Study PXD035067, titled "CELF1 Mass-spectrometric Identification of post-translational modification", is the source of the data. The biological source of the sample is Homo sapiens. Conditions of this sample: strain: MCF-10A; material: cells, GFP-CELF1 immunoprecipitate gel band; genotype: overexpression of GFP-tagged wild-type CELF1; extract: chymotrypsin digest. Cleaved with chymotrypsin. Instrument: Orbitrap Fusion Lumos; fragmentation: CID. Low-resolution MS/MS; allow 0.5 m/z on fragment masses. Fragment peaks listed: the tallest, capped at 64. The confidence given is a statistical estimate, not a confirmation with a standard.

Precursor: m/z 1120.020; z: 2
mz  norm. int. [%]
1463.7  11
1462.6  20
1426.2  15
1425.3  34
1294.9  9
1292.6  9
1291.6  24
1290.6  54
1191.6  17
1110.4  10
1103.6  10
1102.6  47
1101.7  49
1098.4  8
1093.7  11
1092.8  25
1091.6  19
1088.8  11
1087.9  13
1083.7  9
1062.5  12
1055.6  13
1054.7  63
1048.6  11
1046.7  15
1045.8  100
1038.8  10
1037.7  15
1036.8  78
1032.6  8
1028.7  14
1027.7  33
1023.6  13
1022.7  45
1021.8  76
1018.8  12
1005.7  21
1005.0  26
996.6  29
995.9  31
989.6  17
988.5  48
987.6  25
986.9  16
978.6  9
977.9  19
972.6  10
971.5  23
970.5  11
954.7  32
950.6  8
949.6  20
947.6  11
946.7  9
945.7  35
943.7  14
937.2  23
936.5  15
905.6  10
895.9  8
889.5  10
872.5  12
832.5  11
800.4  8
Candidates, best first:
1. VDM(+15.99)SRVQDDEVGDGTTSVTVL - confident
Formula: C90H151N25O39S
Theoretical neutral mass: 2238.0322 Da
Explained intensity: 21%
Source protein: T-complex protein 1 subunit beta (CCT2, P78371)
Protein's organism: Homo sapiens
Labelled peaks: b7 (832.5) | b8 (947.6) | y10 (949.6) | y10 M+1 (950.6) | b18++ (954.7) | y11 (1048.6) | b20++ (1054.7) | b9 (1062.5) | b10 (1191.6) | b11 (1290.6) | b11 M+1 (1291.6) | b13 (1462.6) | b13 M+1 (1463.7)